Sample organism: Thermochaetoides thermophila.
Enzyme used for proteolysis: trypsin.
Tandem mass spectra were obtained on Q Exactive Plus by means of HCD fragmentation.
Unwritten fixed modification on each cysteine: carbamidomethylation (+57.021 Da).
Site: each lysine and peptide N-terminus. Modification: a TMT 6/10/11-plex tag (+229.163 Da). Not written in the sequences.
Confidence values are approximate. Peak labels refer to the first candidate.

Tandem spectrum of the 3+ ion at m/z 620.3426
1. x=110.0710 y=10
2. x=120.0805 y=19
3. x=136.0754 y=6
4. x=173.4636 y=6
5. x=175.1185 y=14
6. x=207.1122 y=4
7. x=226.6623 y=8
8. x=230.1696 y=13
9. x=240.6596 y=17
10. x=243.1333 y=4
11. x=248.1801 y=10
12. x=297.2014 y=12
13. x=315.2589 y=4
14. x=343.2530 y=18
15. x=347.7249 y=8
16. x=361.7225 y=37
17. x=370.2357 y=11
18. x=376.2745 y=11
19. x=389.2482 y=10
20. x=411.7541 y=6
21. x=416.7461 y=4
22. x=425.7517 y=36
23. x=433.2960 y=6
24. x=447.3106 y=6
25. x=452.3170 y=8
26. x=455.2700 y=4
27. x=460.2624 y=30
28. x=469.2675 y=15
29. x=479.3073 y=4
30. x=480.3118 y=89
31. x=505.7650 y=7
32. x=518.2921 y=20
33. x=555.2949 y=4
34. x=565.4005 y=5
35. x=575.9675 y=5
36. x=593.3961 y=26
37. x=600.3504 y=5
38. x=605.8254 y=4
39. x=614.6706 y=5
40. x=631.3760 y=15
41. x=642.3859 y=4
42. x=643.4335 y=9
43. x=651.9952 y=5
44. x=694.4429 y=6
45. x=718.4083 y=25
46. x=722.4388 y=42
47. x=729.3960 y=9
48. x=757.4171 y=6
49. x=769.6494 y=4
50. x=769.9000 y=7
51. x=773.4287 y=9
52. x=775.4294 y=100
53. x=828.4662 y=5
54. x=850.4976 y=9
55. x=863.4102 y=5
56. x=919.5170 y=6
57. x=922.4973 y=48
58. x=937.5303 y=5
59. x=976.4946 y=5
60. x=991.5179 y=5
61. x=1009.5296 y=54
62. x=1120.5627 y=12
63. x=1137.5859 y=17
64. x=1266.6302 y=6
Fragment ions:
* 110.0710 = imm H
* 120.0805 = imm F
* 175.1185 = y(1)
* 230.1696 = cleaved tag
* 240.6596 = b(2) 2+
* 243.1333 = LE internal
* 297.2014 = b(3) 2+
* 315.2589 = a(1)
* 343.2530 = b(1)
* 361.7225 = b(4) 2+
* 389.2482 = y(3)
* 416.7461 = b(5)-H2O 2+
* 425.7517 = b(5) 2+
* 452.3170 = a(2)
* 460.2624 = b(6)-H2O 2+
* 469.2675 = b(6) 2+
* 480.3118 = b(2)
* 518.2921 = y(4)
* 565.4005 = a(3)
* 593.3961 = b(3)
* 605.8254 = b(9)-H2O 2+
* 614.6706 = precursor-NH3 3+
* 631.3760 = y(5)
* 694.4429 = a(4)
* 718.4083 = y(6)
* 722.4388 = b(4)
* 757.4171 = y(7)-H2O
* 775.4294 = y(7)
* 850.4976 = b(5)
* 919.5170 = b(6)-H2O
* 922.4973 = y(8)
* 937.5303 = b(6)
* 991.5179 = y(9)-H2O
* 1009.5296 = y(9)
* 1120.5627 = y(10)-NH3
* 1137.5859 = y(10)
* 1266.6302 = y(11)
ID: LHLEQSFGSIETLR, very strong, 99%
Mods: only the fixed ones
Molecular formula: C80[13C]4H136N21[15N]O25
Monoisotopic mass: 1858.0152 Da
Precursor mass error: -4.9 ppm
Bond coverage: 12 of 13
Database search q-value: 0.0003
Protein's organism: Chaetomium thermophilum
Residues the ladder does not order: T12-L13